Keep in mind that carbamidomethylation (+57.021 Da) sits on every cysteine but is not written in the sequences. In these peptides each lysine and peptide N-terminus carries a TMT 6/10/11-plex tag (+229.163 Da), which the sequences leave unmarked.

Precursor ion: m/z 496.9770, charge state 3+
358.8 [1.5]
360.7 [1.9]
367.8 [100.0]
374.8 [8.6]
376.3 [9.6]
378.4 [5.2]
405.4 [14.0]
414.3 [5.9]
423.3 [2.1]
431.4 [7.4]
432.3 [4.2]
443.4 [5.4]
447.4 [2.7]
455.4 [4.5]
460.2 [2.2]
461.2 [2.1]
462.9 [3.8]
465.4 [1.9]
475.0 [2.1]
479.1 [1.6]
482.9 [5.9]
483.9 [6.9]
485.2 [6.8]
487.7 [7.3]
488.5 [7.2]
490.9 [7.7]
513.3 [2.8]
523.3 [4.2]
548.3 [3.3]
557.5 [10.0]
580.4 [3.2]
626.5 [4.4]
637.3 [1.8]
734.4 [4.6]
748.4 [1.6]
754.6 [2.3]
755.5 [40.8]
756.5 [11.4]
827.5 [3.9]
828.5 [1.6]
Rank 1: VAIIEPGGFK
Confidence: confident
Other candidates: -
Modifications: only the fixed ones
Chemical formula: C65[13C]8H119N13[15N]2O17
Monoisotopic mass: 1487.9117 Da
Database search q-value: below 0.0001
From protein: Retinol dehydrogenase 7 (Rdh7, P55006)
Residues: 201-210
Organism: Rattus norvegicus
Measured neutral mass: 1487.909 Da
Marked peaks:
mz,ion
376.3,y1+
523.3,y2+
580.4,y3+
637.3,y4+
734.4,y5+
367.8,y5++
513.3,b3+
626.5,b4+
755.5,b5+
378.4,b5++
455.4,b7++
483.9,b8++
557.5,b9++
756.5,b5+ iso1

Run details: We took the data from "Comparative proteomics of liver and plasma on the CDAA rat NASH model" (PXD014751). organism=Rattus norvegicus. Recorded for this sample: strain: Han Wistar (RjHan:WI); time: 12 weeks on diet; diet: CDAA and CSAA animals mixed in one TMT plex. Peptides were produced with trypsin as the protease. Precursors were fragmented using CID; instrument: Orbitrap Fusion Lumos. Fragment masses are of low resolution, good to about 0.5 m/z.